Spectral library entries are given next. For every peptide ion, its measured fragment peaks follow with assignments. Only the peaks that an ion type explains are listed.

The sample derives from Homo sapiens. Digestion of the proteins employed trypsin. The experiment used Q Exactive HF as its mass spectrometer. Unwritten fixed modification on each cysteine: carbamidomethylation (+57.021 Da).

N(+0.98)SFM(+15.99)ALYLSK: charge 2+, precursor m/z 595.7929
- 120.081 (100) imm(F)
- 129.102 (33) y1-H2O
- 130.086 (14) y1-NH3
- 136.076 (35) imm(Y)
- 147.113 (27) y1
- 157.134 (5) internal AL-CO
- 173.129 (16) internal LS-CO
- 175.072 (11) a2
- 185.129 (4) internal AL
- 201.123 (11) internal LS
- 203.066 (9) b2
- 216.135 (8) y2-H2O
- 219.081 (5) internal M(+15.99)A
- 234.145 (39) y2
- 249.161 (13) internal LY-CO
- 277.155 (9) internal LY
- 295.111 (5) internal FM(+15.99)
- 332.125 (12) b3-H2O
- 332.167 (5) internal M(+15.99)AL
- 347.230 (17) y3
- 348.192 (10) internal ALY
- 350.137 (4) b3
- 366.148 (6) internal FM(+15.99)A
- 462.766 (11) y8-CH4SO^2
- 494.765 (5) y8^2
- 495.229 (5) internal M(+15.99)ALY
- 510.293 (22) y4
- 563.793 (4) p-CH4SO^2
- 568.208 (4) b5
- 623.380 (15) y5
- 694.415 (43) y6
- 777.453 (18) y7-CH4SO
- 841.450 (22) y7
- 924.524 (5) y8-CH4SO
- 988.521 (5) y8
- 1075.556 (4) y9
ID confidence: firm